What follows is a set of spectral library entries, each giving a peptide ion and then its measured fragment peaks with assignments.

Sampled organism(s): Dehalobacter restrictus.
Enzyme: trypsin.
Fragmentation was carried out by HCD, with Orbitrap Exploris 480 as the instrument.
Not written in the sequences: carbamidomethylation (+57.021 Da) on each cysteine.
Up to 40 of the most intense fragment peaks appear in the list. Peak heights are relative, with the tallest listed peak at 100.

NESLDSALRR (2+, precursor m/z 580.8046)
110.0712	40	?
112.0869	11	R-NH3 immonium
120.0807	21	?
129.1022	15	?
130.0861	11	?
147.1127	16	?
175.1190	53	y1
199.0715	9	?
216.0981	32	a2
219.1495	8	?
226.0824	14	b2-H2O
244.0932	47	b2
251.1503	9	?
301.6905	100	y5(2+)
313.1141	15	b3-H2O
322.1873	10	?
323.1906	12	?
331.1249	14	b3
384.2026	13	?
456.7342	28	?
459.2616	55	y8(2+)
523.7830	12	y9(2+)
528.7757	12	?
562.2798	17	?
571.7995	21	parent-H2O(2+)
572.2919	62	parent-NH3(2+)
585.3462	16	y5-NH3
602.3729	28	y5
661.3158	15	?
662.3174	19	?
700.3727	26	y6-NH3
717.3989	12	y6
774.3997	11	?
775.4017	21	?
813.4611	13	y7-NH3
900.4907	31	y8-NH3
912.4605	11	?
917.5166	13	y8
986.4892	17	b9
1004.4995	15	?
ID confidence: 99%

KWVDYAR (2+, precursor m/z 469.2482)
110.0712	22	?
112.0868	3	R-NH3 immonium
120.0807	6	?
129.1021	88	?
130.0651	3	?
130.0863	4	?
132.0807	4	?
136.0756	9	Y immonium
139.0865	10	?
147.1127	7	?
151.0864	4	?
157.1334	5	?
158.0923	5	y1-NH3
159.0915	20	W immonium
169.1335	5	?
170.0600	8	?
175.1189	25	y1
183.1491	4	?
217.1370	3	?
223.1555	21	?
229.1301	5	y2-NH3
251.1506	20	?
258.1603	4	?
270.1604	8	?
287.1876	4	a2
298.1552	14	b2-NH3
315.1818	3	b2
345.2246	3	?
392.1927	5	y3-NH3
401.1822	3	int WVD
409.2192	46	y3
460.7349	7	parent-NH3(2+)
484.3241	7	?
503.7440	3	?
507.2183	3	y4-NH3
524.2460	27	y4
623.3141	85	y5
792.3652	5	y6-NH3
809.3932	100	y6
819.3777	6	?
ID confidence: 99%

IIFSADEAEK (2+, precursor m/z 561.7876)
120.0807	21	F immonium
129.1021	4	y1-H2O
130.0860	2	y1-NH3
147.1128	6	y1
199.1804	100	a2
201.0870	3	int EA
207.1129	4	int FS-CO
227.1756	31	b2
233.1650	4	?
235.1081	4	int FS
245.0777	4	int DE
258.1455	4	y2-H2O
274.1037	2	int SAD
276.1555	5	y2
288.1348	2	?
316.1137	6	int ADE
347.1926	13	y3
385.1368	2	?
387.1504	2	int ADEA
403.1435	3	int SADE
421.1716	4	int FSAD
456.1719	4	?
458.2247	4	y4-H2O
474.1824	4	?
476.2349	13	y4
532.2039	3	?
550.2150	4	?
576.2293	2	?
585.2159	2	?
591.2617	10	y5
593.2589	2	?
603.2312	4	?
621.2507	5	?
662.2989	16	y6
731.3217	2	y7-H2O
732.2758	2	?
749.3302	37	y7
878.3878	6	y8-H2O
896.3984	94	y8
1009.4818	10	y9
ID confidence: 99%

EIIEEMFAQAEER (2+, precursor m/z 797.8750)
120.0806	6	F immonium
129.0658	3	?
137.7285	3	?
175.1189	19	y1
197.1285	14	?
199.1804	3	int II-CO
215.1391	100	a2
225.1234	11	b2-H2O
227.1754	3	int II
241.0821	4	int EE-H2O
243.1342	97	b2
259.0928	20	int EE
304.1615	20	y2
310.2126	4	?
338.2074	15	b3-H2O
354.1654	4	int IEE-H2O
356.2178	12	b3
372.1242	5	int EEM-H2O
372.1762	28	int IEE
388.1346	3	?
390.1296	5	int EEM
433.2047	10	y3
467.2492	8	b4-H2O
485.2607	10	b4
501.2188	5	?
503.2176	3	int IEEM
504.2412	22	y4
596.2913	7	b5-H2O
614.3000	10	b5
615.2669	4	y5-NH3
632.3011	28	y5
703.3362	65	y6
833.3833	3	y7-NH3
850.4042	83	y7
981.4446	71	y8
1092.4796	7	y9-H2O
1110.4878	71	y9
1221.5186	11	y10-H2O
1239.5305	82	y10
1352.6144	37	y11
ID confidence: 99%